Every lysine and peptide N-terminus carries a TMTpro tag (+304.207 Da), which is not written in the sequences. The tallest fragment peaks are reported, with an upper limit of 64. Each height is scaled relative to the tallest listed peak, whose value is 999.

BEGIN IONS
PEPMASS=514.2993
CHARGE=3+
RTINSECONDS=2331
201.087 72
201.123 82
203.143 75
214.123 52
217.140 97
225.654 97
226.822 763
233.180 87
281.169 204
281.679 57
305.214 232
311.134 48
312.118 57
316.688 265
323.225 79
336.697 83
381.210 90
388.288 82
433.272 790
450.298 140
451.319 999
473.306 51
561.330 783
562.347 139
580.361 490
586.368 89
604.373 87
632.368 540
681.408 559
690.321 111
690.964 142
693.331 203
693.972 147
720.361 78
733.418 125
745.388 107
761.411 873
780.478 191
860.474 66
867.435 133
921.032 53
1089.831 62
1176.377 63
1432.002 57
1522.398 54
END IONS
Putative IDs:
  QQAEVTEK | 99%
Chemical formula: C54[13C]14H115N13[15N]4O22; Calculated mass: 1539.8754 Da; Bonds covered: 7 of 7; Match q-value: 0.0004; Neutral mass: 1539.876 Da; Residues the ladder does not order: none
Ion assignments: 201.087 is int. AE, 201.123 is int. VT, 281.679 is y2-H2O++, 305.214 is cleaved tag, 433.272 is b1+, 451.319 is y1+, 561.330 is b2+, 562.347 is y2-H2O+, 580.361 is y2+, 604.373 is a3+, 632.368 is b3+, 681.408 is y3+, 733.418 is a4+, 761.411 is b4+, 780.478 is y4+, 860.474 is b5+

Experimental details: Protease used: trypsin. Acquisition instrument: Orbitrap Fusion Lumos.